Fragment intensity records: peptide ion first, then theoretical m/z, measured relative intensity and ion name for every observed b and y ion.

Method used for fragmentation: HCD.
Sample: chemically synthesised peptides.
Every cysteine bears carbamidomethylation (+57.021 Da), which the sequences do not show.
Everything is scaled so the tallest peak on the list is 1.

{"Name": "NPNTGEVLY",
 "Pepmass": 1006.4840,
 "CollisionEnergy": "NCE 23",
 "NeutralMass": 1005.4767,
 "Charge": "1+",
 "moz": [212.103, 295.165, 326.146, 427.194, 484.215, 613.258, 681.345, 712.326, 795.388, 825.410, 892.441],
 "int": [0.08, 0.01, 0.04, 0.19, 0.07, 0.43, 0.11, 1.00, 0.13, 0.89, 0.32],
 "annotation": ["b2", "y2", "b3", "b4", "b5", "b6", "y6", "b7", "y7", "b8", "y8"]}

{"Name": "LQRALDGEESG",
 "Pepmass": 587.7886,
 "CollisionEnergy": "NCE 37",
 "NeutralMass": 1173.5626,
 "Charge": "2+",
 "moz": [163.071, 242.150, 291.690, 292.114, 349.203, 377.714, 398.251, 442.235, 469.288, 506.757, 550.273, 582.372, 697.399, 754.421, 883.463, 933.427, 1012.506, 1061.486],
 "int": [0.90, 0.11, 0.01, 0.03, 0.03, 0.03, 0.22, 0.04, 0.16, 0.01, 0.01, 0.27, 1.00, 0.44, 0.96, 0.07, 0.34, 0.02],
 "annotation": ["y2", "b2", "b5²⁺", "y3", "b6²⁺", "b7²⁺", "b3", "b8²⁺", "b4", "b9²⁺", "b10²⁺", "b5", "b6", "b7", "b8", "y9", "b9", "y10"]}

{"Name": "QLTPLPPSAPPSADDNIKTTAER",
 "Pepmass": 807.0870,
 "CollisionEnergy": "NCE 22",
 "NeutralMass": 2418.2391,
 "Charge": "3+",
 "moz": [242.150, 343.198, 553.334, 757.876, 793.394, 885.437, 905.509, 933.963, 990.505, 1039.032, 1089.556],
 "int": [0.24, 0.25, 0.18, 0.15, 0.04, 0.07, 0.02, 1.00, 0.03, 0.59, 0.15],
 "annotation": ["b2", "b3", "b5", "y14²⁺", "y15²⁺", "y17²⁺", "b9", "y18²⁺", "y19²⁺", "y20²⁺", "y21²⁺"]}

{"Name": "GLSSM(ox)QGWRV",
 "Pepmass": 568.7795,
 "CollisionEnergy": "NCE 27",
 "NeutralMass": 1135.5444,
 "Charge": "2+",
 "moz": [118.086, 171.113, 258.145, 274.187, 396.695, 440.211, 460.267, 483.727, 517.288, 645.347, 792.382, 879.414, 966.446],
 "int": [0.07, 0.40, 0.14, 0.26, 0.21, 0.20, 0.22, 0.51, 0.36, 0.49, 0.32, 0.41, 1.00],
 "annotation": ["y1", "b2", "b3", "y2", "y6²⁺", "y7²⁺", "y3", "y8²⁺", "y4", "y5", "y6", "y7", "y8"]}

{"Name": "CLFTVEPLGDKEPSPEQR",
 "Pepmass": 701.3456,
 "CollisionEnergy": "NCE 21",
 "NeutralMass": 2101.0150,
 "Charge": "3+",
 "moz": [175.119, 274.122, 303.178, 357.182, 421.190, 485.751, 522.238, 616.305, 621.307, 630.818, 676.844, 695.340, 713.358, 741.365, 750.349, 790.899, 841.423, 847.402, 914.957, 960.486, 971.499],
 "int": [0.03, 0.36, 0.02, 0.03, 0.14, 0.03, 0.04, 0.02, 0.04, 0.07, 0.19, 0.49, 0.10, 0.22, 0.02, 0.17, 0.50, 0.05, 1.00, 0.05, 0.03],
 "annotation": ["y1", "b2", "y2", "y6²⁺", "b3", "y8²⁺", "b4", "y5", "b5", "b11²⁺", "y12²⁺", "b12²⁺", "y6", "y13²⁺", "b6", "y14²⁺", "y15²⁺", "b7", "y16²⁺", "b8", "y17²⁺"]}

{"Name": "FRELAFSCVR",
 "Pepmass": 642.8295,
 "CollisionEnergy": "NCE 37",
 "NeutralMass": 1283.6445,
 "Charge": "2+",
 "moz": [175.119, 274.187, 304.177, 426.224, 426.723, 433.219, 434.218, 521.250, 546.303, 569.295, 617.341, 668.318, 739.356, 764.409, 851.441, 852.440, 981.482, 1011.472, 1110.540],
 "int": [0.85, 0.09, 0.26, 0.04, 0.03, 0.13, 0.11, 0.29, 0.09, 0.13, 0.32, 0.53, 0.79, 0.30, 0.28, 0.75, 1.00, 0.28, 0.08],
 "annotation": ["y1", "y2", "b2", "b7²⁺", "y7²⁺", "b3", "y3", "y4", "b4", "y9²⁺", "b5", "y5", "y6", "b6", "b7", "y7", "y8", "b8", "b9"]}

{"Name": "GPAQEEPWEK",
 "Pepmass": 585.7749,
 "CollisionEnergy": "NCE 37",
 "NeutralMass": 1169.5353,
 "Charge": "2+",
 "moz": [147.113, 155.081, 226.119, 276.155, 462.235, 559.287, 688.330, 817.373, 1016.468],
 "int": [0.93, 1.00, 0.54, 0.52, 0.09, 0.73, 0.12, 0.19, 0.18],
 "annotation": ["y1", "b2", "b3", "y2", "y3", "y4", "y5", "y6", "y8"]}

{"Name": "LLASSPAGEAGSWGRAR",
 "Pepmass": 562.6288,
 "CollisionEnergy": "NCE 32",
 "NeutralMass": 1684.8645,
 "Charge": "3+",
 "moz": [175.119, 227.175, 246.156, 298.213, 395.209, 430.728, 495.249, 523.760, 559.279, 607.805, 651.321, 694.837, 720.865, 730.355, 786.898, 789.411, 860.449, 989.491, 1117.550],
 "int": [0.03, 0.16, 0.01, 0.02, 0.01, 0.04, 0.01, 0.02, 0.03, 0.27, 0.11, 0.30, 0.01, 1.00, 0.12, 0.01, 0.01, 0.01, 0.01],
 "annotation": ["y1", "b2", "y2", "b3", "y7²⁺", "y8²⁺", "y9²⁺", "y10²⁺", "y11²⁺", "y12²⁺", "y13²⁺", "y14²⁺", "b15²⁺", "y15²⁺", "y16²⁺", "y7", "y8", "y9", "y11"]}

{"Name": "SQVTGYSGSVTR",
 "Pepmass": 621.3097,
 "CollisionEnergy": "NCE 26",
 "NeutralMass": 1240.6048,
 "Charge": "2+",
 "moz": [175.119, 216.098, 276.167, 315.166, 375.235, 416.214, 462.267, 464.230, 473.235, 513.764, 519.289, 577.794, 606.321, 636.299, 723.331, 769.384, 780.352, 826.405, 927.453, 966.453, 1026.521],
 "int": [0.01, 1.00, 0.03, 0.30, 0.01, 0.10, 0.02, 0.02, 0.03, 0.06, 0.10, 0.01, 0.24, 0.03, 0.02, 0.16, 0.01, 0.49, 0.92, 0.01, 0.60],
 "annotation": ["y1", "b2", "y2", "b3", "y3", "b4", "y4", "y9²⁺", "b5", "y10²⁺", "y5", "y11²⁺", "y6", "b6", "b7", "y7", "b8", "y8", "y9", "b10", "y10"]}

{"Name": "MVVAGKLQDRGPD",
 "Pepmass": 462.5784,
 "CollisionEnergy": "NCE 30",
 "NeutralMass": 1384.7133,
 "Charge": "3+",
 "moz": [134.045, 231.098, 231.116, 288.119, 444.220, 464.746, 493.257, 528.775, 559.247, 578.309, 578.319, 627.844, 687.306, 800.390, 985.506, 1056.543],
 "int": [0.17, 0.04, 0.23, 0.04, 0.06, 0.09, 0.34, 0.76, 0.08, 1.00, 1.00, 0.20, 0.22, 0.40, 0.09, 0.08],
 "annotation": ["y1", "y2", "b2", "y3", "y4", "y8²⁺", "y9²⁺", "y10²⁺", "y5", "y11²⁺", "b11²⁺", "y12²⁺", "y6", "y7", "y9", "y10"]}

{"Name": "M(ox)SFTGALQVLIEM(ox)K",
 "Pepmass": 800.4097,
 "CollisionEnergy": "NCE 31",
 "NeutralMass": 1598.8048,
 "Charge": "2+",
 "moz": [147.113, 235.075, 294.148, 382.143, 423.191, 483.191, 536.275, 611.249, 649.359, 724.333, 748.427, 876.486, 951.460, 989.570, 1060.607, 1064.544, 1117.629, 1218.676, 1365.745],
 "int": [0.17, 1.00, 0.36, 0.58, 0.41, 0.17, 0.46, 0.07, 0.47, 0.08, 0.29, 0.27, 0.04, 0.35, 0.11, 0.03, 0.47, 0.40, 0.11],
 "annotation": ["y1", "b2", "y2", "b3", "y3", "b4", "y4", "b6", "y5", "b7", "y6", "y7", "b9", "y8", "y9", "b10", "y10", "y11", "y12"]}

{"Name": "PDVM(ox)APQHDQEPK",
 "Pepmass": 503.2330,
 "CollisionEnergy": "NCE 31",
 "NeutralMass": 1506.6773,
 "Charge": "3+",
 "moz": [147.113, 187.108, 213.087, 244.166, 312.155, 377.180, 459.191, 489.736, 501.267, 525.254, 530.228, 568.245, 598.772, 616.294, 627.281, 632.767, 648.306, 705.820, 753.353, 755.339, 978.464],
 "int": [0.26, 0.07, 0.50, 1.00, 0.18, 0.10, 0.18, 0.42, 0.18, 0.24, 0.26, 0.12, 0.22, 0.38, 0.07, 0.26, 0.37, 0.55, 0.27, 0.09, 0.27],
 "annotation": ["y1", "y3²⁺", "b2", "y2", "b3", "y6²⁺", "b4", "y8²⁺", "y4", "y9²⁺", "b5", "b10²⁺", "y10²⁺", "y5", "b6", "b11²⁺", "y11²⁺", "y12²⁺", "y6", "b7", "y8"]}